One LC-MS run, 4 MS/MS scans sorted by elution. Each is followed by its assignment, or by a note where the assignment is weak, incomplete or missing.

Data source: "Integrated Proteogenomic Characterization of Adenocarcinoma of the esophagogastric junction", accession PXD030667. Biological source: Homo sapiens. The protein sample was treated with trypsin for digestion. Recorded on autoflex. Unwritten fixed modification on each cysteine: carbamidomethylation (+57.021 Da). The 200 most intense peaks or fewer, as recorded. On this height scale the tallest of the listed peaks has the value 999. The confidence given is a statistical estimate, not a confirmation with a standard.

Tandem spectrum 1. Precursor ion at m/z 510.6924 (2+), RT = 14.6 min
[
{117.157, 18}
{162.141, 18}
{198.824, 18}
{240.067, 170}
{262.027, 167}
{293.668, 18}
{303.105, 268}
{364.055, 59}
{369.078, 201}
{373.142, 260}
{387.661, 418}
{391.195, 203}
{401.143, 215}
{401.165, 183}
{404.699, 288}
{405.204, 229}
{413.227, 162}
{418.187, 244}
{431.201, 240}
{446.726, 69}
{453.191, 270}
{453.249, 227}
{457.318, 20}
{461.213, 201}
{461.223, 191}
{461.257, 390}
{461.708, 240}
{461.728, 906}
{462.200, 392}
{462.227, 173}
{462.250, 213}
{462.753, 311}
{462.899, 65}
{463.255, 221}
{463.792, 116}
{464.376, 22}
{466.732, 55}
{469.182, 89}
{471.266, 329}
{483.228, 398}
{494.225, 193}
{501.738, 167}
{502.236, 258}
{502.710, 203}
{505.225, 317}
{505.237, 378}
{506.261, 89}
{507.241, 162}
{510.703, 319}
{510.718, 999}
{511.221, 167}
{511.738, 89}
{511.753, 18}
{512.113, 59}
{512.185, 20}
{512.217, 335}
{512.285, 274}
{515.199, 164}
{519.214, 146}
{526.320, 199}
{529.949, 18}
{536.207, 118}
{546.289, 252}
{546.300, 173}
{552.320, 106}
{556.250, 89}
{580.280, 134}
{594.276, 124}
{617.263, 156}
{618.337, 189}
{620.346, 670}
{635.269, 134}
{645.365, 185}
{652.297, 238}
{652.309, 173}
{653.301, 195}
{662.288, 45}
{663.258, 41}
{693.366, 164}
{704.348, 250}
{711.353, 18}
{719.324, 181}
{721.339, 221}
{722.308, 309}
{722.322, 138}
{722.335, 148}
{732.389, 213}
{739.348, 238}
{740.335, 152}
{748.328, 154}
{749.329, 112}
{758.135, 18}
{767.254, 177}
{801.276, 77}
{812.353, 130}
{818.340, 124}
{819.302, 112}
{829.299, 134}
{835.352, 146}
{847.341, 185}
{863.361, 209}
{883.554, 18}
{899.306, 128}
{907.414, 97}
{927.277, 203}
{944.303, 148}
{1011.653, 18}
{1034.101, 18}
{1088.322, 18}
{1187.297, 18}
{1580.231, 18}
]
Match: SNS[Phospho]FNTDR 60%; or S[Phospho]NSFNTDR 30%
Protein: Protein TASOR (TASOR, Q9UK61)
Peak annotations, assuming the first: 369.078 -> b3 | 391.195 -> y3 | 401.143 -> y6-H2O++ | 418.187 -> y7-H3PO4++ | 461.708 -> p-H3PO4++ | 505.237 -> y4 | 635.269 -> y5-NH3 | 652.309 -> y5 | 721.339 -> y6-H3PO4 | 819.302 -> y6

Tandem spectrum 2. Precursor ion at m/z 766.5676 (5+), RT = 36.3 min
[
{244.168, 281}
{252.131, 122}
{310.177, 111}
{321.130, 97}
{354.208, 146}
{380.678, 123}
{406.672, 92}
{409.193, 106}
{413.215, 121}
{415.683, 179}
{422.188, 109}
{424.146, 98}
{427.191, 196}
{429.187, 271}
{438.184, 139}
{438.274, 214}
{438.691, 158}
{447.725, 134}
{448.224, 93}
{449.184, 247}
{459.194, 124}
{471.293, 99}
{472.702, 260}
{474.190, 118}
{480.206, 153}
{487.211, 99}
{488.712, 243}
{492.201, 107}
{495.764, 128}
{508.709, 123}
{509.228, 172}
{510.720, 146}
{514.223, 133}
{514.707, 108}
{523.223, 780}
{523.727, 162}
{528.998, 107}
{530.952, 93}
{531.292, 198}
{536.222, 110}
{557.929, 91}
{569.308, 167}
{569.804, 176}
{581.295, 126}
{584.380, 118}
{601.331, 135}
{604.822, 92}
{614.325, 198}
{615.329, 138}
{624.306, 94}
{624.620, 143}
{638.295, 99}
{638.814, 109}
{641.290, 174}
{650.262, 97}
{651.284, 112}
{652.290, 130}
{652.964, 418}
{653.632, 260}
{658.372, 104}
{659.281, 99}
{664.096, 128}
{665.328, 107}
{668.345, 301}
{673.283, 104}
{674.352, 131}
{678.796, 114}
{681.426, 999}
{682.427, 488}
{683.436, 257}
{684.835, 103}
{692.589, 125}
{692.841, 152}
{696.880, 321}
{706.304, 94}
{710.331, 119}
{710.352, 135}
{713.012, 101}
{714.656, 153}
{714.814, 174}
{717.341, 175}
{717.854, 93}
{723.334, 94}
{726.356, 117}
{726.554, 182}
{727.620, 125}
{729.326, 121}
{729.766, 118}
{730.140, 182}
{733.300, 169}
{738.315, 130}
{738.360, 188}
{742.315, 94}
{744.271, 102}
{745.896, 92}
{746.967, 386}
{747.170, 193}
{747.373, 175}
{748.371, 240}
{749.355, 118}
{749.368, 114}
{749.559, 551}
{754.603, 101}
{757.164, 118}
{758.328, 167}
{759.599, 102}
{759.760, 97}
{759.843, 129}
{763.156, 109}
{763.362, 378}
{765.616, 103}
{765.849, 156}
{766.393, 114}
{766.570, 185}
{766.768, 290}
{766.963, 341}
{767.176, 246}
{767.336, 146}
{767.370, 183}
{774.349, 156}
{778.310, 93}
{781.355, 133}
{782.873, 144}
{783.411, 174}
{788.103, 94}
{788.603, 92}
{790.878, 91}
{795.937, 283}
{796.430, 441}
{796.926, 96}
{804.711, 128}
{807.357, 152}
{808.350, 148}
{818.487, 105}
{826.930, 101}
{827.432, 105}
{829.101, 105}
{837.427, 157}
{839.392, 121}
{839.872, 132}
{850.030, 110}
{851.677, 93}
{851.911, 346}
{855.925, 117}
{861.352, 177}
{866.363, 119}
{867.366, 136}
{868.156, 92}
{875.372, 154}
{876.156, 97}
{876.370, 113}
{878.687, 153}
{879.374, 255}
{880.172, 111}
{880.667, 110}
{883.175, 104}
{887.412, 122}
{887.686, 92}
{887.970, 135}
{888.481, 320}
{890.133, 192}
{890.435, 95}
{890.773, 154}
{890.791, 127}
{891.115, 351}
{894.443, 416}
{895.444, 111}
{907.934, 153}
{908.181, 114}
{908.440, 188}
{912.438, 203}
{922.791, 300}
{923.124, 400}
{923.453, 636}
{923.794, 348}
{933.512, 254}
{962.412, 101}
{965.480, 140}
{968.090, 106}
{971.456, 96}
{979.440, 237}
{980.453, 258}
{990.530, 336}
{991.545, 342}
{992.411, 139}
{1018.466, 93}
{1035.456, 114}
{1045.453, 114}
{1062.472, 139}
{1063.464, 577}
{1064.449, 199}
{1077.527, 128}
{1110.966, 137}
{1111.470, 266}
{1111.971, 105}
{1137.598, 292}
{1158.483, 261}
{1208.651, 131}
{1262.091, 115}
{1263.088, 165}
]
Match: SPQNSHSHSTPSSSVRPNS[Phospho]PSPTALAFGDHPIVQPK 35%; or SPQNSHSHST[Phospho]PSSSVRPNSPSPTALAFGDHPIVQPK 10%; or SPQNSHSHSTPS[Phospho]SSVRPNSPSPTALAFGDHPIVQPK 10%; or SPQNSHSHS[Phospho]TPSSSVRPNSPSPTALAFGDHPIVQPK 10%
Peak annotations, assuming the first: 244.168 -> y2 | 427.191 -> b4 | 429.187 -> b8-H2O++ | 438.184 -> b8++ | 449.184 -> internal SHSH | 471.293 -> y4 | 472.702 -> b9-H2O++ | 495.764 -> y9++ | 514.223 -> b5 | 523.223 -> b10-H2O++ | 523.727 -> b10-H2O++ iso1 | 530.952 -> y15+++ | 569.308 -> y10++ | 569.804 -> y10++ iso1 | 584.380 -> y5 | 601.331 -> internal PTALAF | 604.822 -> y11++ | 614.325 -> internal PSSSVR | 615.329 -> internal PSSSVR iso1 | 651.284 -> b6 | 659.281 -> b13-NH3++ | 681.426 -> y6 | 682.427 -> y6 iso1 | 683.436 -> y6 iso2 | 696.880 -> y13++ | 738.315 -> b7 | 746.967 -> p-H3PO4^5 | 747.170 -> p-H3PO4^5 iso1 | 747.373 -> p-H3PO4^5 iso2 | 763.156 -> p-NH3^5 | 763.362 -> p-NH3^5 iso1 | 766.570 -> p^5 | 766.768 -> p^5 iso1 | 766.963 -> p^5 iso2 | 795.937 -> y15++ | 818.487 -> y7 | 875.372 -> b8 | 876.370 -> b8 iso1 | 887.412 -> b17++ | 887.970 -> y17++ | 890.435 -> y25+++ | 890.773 -> y25+++ iso1 | 891.115 -> y25+++ iso2 | 922.791 -> y26+++ | 923.124 -> y26+++ iso1 | 923.453 -> y26+++ iso2 | 923.794 -> y26+++ iso3 | 933.512 -> y8 | 962.412 -> b9 | 971.456 -> y18++ | 990.530 -> y9 | 1035.456 -> a10 | 1045.453 -> b10-H2O | 1063.464 -> b10 | 1110.966 -> b21-H2O++ | 1111.470 -> b21-NH3++ | 1111.971 -> b21-NH3++ iso1 | 1137.598 -> y10 | 1208.651 -> y11 | 1262.091 -> b25-H3PO4++

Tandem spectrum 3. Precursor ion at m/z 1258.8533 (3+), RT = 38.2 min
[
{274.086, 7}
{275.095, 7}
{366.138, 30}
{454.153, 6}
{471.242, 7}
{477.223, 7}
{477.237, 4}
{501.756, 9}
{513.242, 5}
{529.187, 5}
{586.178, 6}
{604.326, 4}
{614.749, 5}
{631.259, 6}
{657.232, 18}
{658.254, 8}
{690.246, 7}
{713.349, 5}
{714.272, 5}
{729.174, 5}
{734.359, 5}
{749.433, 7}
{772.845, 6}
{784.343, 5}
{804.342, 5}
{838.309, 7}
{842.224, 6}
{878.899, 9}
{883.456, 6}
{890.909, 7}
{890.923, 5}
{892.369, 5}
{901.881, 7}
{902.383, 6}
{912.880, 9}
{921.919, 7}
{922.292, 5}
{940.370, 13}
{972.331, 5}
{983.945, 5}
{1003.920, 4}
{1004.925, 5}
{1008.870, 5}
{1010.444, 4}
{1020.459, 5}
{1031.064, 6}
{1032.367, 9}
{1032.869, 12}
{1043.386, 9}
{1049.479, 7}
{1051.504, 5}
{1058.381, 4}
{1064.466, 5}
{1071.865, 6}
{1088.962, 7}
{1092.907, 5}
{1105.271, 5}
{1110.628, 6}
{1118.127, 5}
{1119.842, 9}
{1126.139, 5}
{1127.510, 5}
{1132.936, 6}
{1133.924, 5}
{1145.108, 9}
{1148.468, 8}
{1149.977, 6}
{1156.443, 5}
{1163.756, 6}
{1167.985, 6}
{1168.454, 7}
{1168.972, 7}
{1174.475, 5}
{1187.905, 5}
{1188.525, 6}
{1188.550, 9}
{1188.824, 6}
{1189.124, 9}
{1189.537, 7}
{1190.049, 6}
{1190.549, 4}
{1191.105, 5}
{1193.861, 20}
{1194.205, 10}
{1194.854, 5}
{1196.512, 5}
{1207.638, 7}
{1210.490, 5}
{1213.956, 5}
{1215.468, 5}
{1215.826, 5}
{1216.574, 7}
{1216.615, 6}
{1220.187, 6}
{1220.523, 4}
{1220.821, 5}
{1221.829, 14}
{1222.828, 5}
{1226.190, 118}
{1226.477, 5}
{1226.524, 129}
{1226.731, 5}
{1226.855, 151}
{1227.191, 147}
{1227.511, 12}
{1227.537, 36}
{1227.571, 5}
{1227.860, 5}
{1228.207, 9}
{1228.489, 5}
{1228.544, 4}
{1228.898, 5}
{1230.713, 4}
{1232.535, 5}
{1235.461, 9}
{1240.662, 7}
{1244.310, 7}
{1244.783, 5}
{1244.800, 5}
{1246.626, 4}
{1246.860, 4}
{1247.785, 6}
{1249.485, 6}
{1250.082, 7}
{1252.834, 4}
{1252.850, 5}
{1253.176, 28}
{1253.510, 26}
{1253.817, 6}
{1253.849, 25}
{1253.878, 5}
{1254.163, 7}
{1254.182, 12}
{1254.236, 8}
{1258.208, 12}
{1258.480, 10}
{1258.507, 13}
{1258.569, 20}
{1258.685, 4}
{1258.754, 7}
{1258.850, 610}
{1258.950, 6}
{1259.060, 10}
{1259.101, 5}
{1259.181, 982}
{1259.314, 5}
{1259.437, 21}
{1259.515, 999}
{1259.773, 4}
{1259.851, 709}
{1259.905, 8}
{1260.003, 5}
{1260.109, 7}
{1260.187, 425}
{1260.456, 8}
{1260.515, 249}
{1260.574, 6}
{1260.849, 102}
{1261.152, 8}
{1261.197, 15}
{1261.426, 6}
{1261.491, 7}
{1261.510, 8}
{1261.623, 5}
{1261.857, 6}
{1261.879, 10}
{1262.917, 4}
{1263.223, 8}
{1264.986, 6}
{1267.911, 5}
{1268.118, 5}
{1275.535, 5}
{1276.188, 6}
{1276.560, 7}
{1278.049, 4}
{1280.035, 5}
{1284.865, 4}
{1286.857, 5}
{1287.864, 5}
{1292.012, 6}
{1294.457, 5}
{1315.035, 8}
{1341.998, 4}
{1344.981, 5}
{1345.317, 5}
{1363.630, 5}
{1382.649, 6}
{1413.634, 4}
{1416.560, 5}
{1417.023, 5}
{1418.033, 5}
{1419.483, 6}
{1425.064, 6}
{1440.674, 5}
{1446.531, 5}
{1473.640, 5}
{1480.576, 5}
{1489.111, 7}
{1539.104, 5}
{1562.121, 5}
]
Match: ILDELDKDDSTHESLS[Phospho]QES[Phospho]ESEEDGIHVDSQK 20%; or ILDELDKDDSTHESLS[Phospho]QESES[Phospho]EEDGIHVDSQK 15%
Peak annotations, assuming the first: 471.242 -> b4 | 477.223 -> y4 | 713.349 -> y6 | 883.456 -> y8 | 890.909 -> b16-H3PO4++ | 940.370 -> y16-NH3++ | 1003.920 -> b17++ | 1032.367 -> y17++ | 1032.869 -> y17++ iso1 | 1127.510 -> y10 | 1145.108 -> y29+++ | 1226.190 -> p-H3PO4+++ | 1226.524 -> p-H3PO4+++ iso1 | 1226.855 -> p-H3PO4+++ iso2 | 1227.191 -> p-H3PO4+++ iso3 | 1227.571 -> b11-H2O | 1252.834 -> p-H2O+++ | 1253.176 -> p-NH3+++ | 1253.510 -> p-NH3+++ iso1 | 1253.849 -> p-NH3+++ iso2 | 1254.182 -> p-NH3+++ iso3 | 1382.649 -> b12 | 1417.023 -> y24++ | 1446.531 -> b24++

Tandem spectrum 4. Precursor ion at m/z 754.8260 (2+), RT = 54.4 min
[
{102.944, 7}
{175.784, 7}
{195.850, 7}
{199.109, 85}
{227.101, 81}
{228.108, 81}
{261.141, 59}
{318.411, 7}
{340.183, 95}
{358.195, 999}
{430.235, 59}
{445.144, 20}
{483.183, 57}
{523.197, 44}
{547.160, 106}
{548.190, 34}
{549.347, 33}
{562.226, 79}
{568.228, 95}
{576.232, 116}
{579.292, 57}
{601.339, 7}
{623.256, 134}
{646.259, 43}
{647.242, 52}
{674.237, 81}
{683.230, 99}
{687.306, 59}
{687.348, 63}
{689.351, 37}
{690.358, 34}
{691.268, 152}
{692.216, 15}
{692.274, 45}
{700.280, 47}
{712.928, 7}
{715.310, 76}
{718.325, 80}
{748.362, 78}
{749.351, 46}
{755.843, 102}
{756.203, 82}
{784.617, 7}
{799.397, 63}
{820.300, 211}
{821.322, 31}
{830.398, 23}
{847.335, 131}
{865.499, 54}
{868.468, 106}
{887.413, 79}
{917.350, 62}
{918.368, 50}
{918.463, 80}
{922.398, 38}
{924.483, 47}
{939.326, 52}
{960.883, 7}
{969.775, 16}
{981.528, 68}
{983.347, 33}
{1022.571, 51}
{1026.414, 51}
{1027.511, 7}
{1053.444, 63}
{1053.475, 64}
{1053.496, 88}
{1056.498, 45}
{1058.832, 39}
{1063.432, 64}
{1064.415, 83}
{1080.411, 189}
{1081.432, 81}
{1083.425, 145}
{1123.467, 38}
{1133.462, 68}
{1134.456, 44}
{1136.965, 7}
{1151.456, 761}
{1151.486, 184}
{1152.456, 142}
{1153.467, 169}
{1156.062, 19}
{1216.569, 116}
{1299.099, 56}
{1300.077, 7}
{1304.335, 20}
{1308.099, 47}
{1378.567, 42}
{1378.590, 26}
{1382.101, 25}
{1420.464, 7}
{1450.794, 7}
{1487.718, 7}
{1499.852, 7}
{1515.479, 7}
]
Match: VPS[Phospho]PTEEPYAPEL 80%; or VPSPT[Phospho]EEPYAPEL 20%
Protein: Molybdate-anion transporter (MFSD5, Q6N075)
Peak annotations, assuming the first: 227.101 -> internal EP | 261.141 -> y2 | 340.183 -> y3-H2O | 358.195 -> y3 | 562.226 -> b5 | 689.351 -> y6 | 690.358 -> y6 iso1 | 691.268 -> b6 | 692.274 -> b6 iso1 | 820.300 -> b7 | 917.350 -> b8 | 1053.496 -> b10-H3PO4 | 1080.411 -> b9 | 1123.467 -> a10 | 1133.462 -> b10-H2O | 1134.456 -> b10-H2O iso1 | 1151.456 -> b10 | 1152.456 -> b10 iso1 | 1153.467 -> b10 iso2